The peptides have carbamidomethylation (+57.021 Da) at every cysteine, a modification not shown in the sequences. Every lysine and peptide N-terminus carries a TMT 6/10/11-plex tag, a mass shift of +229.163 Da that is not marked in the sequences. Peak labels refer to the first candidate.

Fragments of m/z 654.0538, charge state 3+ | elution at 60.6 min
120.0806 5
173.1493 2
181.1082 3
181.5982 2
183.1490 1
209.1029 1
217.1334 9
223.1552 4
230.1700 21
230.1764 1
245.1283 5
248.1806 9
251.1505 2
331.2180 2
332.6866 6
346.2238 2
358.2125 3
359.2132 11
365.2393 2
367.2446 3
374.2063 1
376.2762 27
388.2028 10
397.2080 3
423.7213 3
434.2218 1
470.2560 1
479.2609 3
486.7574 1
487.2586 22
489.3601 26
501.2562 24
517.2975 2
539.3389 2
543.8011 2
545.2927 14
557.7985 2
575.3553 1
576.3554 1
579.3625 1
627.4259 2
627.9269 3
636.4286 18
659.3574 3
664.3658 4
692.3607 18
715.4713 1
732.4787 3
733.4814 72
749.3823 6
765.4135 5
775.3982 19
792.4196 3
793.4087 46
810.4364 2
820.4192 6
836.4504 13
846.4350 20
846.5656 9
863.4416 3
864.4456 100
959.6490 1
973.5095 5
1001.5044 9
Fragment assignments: y1 at 376.2762, y2 at 489.3601, y3 at 636.4286, y4 at 733.4814, y4^2 at 367.2446, y5 at 846.5656, y6 at 959.6490, b1 at 359.2132, b2 at 545.2927, b3 at 692.3607, b4 at 793.4087, b5 at 864.4456, b6 at 1001.5044, b6^2 at 501.2562, b7^2 at 557.7985, y4-H2O at 715.4713, b4-H2O at 775.3982, b5-H2O at 846.4350, a1 at 331.2180, a2 at 517.2975, a3 at 664.3658, a4 at 765.4135, a5 at 836.4504, a6 at 973.5095, internal AH-CO at 181.1082, internal AH at 209.1029, internal PF-CO at 217.1334, internal HI-CO at 223.1552, internal PF at 245.1283, internal HI at 251.1505, internal IPF at 358.2125, imm F at 120.0806, intact tag at 230.1700
Peptide candidates:
1) EWFTAHIIPFLK (confident)
Mods: only the fixed ones | Elemental formula: C92[13C]8H148N18[15N]2O20 | Monoisotopic mass: 1959.1388 Da | Precursor mass error: +0.4 ppm | Explained intensity: 82% | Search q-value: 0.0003 | Protein's organism: Rattus norvegicus | Measured neutral mass: 1959.140 Da | Order not shown by the fragments: none

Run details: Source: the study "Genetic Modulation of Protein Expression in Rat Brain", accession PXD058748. Sample organism: Rattus norvegicus. Sample conditions: material: whole brain. The protein sample was treated with trypsin for digestion. These are HCD spectra acquired on Orbitrap Fusion.